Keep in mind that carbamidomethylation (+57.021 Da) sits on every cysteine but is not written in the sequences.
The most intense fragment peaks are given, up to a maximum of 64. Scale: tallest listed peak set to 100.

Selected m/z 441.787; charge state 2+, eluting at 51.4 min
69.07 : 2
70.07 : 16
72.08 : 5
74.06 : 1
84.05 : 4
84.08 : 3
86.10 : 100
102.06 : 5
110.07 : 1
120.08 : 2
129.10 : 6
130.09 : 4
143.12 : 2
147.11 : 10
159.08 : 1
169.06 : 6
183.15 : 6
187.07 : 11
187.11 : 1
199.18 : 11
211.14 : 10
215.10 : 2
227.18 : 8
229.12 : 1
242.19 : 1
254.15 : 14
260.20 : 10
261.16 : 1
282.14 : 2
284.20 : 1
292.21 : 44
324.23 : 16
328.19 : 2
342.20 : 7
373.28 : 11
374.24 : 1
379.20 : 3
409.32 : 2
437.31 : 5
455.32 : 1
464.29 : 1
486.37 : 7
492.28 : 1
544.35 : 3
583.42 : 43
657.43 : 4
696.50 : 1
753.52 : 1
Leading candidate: EGIPLLLK
Estimated confidence: very strong
Chemical formula: C42H75N9O11 | Intensity explained: 86% | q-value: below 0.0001 | Species: Photorhabdus laumondii | Measured neutral mass: 881.559 Da
Fragment ions:
69.07 : 2 [n/a]
70.07 : 16 [imm(P)]
72.08 : 5 [n/a]
74.06 : 1 [n/a]
84.05 : 4 [imm(E-H2O)]
84.08 : 3 [imm(K-NH3)]
86.10 : 100 [imm(L/I)]
102.06 : 5 [a1]
110.07 : 1 [n/a]
120.08 : 2 [n/a]
129.10 : 6 [y1-H2O]
130.09 : 4 [y1-NH3]
143.12 : 2 [n/a]
147.11 : 10 [y1]
159.08 : 1 [a2]
169.06 : 6 [b2-H2O]
183.15 : 6 [internal-IP-CO]
187.07 : 11 [b2]
187.11 : 1 [n/a]
199.18 : 11 [internal-LL-CO]
211.14 : 10 [internal-IP]
215.10 : 2 [n/a]
227.18 : 8 [internal-LL]
229.12 : 1 [n/a]
242.19 : 1 [y2-H2O]
254.15 : 14 [n/a]
260.20 : 10 [y2]
261.16 : 1 [n/a]
282.14 : 2 [b3-H2O]
284.20 : 1 [n/a]
292.21 : 44 [y5++]
324.23 : 16 [internal-IPL]
328.19 : 2 [n/a]
342.20 : 7 [n/a]
373.28 : 11 [y3]
374.24 : 1 [n/a]
379.20 : 3 [b4-H2O]
409.32 : 2 [n/a]
437.31 : 5 [internal-IPLL]
455.32 : 1 [n/a]
464.29 : 1 [n/a]
486.37 : 7 [y4]
492.28 : 1 [b5-H2O]
544.35 : 3 [n/a]
583.42 : 43 [y5]
657.43 : 4 [n/a]
696.50 : 1 [y6]
753.52 : 1 [y7]

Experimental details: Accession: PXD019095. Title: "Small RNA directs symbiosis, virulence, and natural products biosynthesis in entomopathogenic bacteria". Sampled organism(s): Photorhabdus laumondii. Protease used: trypsin. The measurements were made on Q Exactive.